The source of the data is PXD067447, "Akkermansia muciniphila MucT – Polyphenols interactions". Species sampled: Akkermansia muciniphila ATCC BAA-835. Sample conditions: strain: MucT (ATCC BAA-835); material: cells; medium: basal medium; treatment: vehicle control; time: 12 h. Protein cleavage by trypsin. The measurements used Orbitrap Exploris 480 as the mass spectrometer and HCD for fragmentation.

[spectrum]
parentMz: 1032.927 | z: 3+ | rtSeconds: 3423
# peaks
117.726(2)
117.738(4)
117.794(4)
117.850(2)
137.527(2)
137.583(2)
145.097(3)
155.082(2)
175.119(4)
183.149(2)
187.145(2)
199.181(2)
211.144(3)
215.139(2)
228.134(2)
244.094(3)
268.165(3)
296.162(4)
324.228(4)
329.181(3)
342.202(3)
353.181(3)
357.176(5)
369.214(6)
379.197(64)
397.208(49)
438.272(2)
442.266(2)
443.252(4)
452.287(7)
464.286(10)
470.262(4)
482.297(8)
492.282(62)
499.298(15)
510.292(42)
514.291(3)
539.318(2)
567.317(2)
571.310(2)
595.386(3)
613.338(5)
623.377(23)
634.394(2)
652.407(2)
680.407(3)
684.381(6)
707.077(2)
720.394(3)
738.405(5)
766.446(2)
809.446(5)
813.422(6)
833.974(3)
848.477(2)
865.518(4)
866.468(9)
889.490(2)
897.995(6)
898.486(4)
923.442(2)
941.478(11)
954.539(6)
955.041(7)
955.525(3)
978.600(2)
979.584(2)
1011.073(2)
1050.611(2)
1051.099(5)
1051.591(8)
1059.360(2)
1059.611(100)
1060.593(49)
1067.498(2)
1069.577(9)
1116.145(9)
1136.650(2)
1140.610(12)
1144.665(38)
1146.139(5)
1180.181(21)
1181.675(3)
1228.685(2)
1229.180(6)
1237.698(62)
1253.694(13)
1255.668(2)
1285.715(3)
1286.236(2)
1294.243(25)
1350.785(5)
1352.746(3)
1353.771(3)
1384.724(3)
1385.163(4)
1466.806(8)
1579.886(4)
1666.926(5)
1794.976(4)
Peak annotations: 175.119 y1 +R; 499.298 y4 +PNL; 613.338 y5 +N; 684.381 y6 +A; 813.422 y7 +E; 941.478 y8 +Q; 1069.577 y9 +K; 1140.610 y10 +A; 1253.694 y11 +L; 1352.746 y12 +V; 1466.806 y13 +N; 1579.886 y14 +L; 1666.926 y15 +S; 833.974 y15++; 1794.976 y16 +Q; 897.995 y16++; 954.539 y17++ +L; 1011.073 y18++ +L; 1059.611 y19++ +P; 1116.145 y20++ +L; 1144.665 y21++ +G; 1180.181 y22++ +A; 1237.698 y23++ +D; 1294.243 y24++ +I; 1350.785 y25++ +L; 296.162 b3 +(pyro)-QLA; 397.208 b4 +T; 510.292 b5 +L; 623.377 b6 +I; 738.405 b7 +D; 809.446 b8 +A; 866.468 b9 +G; 889.490 y16-NH3++; 1050.611 y19-H2O++; 1051.099 y19-NH3++; 1228.685 y23-H2O++; 1229.180 y23-NH3++; 379.197 b4-H2O; 492.282 b5-H2O; 720.394 b7-H2O; 268.165 a3; 369.214 a4; 482.297 a5; 595.386 a6; 183.149 int. LP-CO; 187.145 int. TL-CO; 211.144 int. LP; 215.139 int. TL; 228.134 int. LN; 244.094 int. DAG; 324.228 int. LPL; 329.181 int. LQS; 342.202 int. LID; 357.176 int. IDAG; 442.266 int. LLQS; 443.252 int. TLID; 452.287 int. PLLQ; 539.318 int. PLLQS; 652.407 int. PLLQSL; 955.041 y17++ isotope
Sequence: (pyro)-QLATLIDAGLPLLQSLNVLAKQEANPNLR
Reliability: 0.90
Elemental formula: C138H234N38O42; Calculated mass: 3095.7343 Da; Protein: Type II secretion system protein (Amuc_1584, B2ULL7); Location: 85-113; Species: Akkermansia muciniphila; Measured neutral mass: 3095.759 Da; Residues the ladder does not order: Q1-A3, P26-L28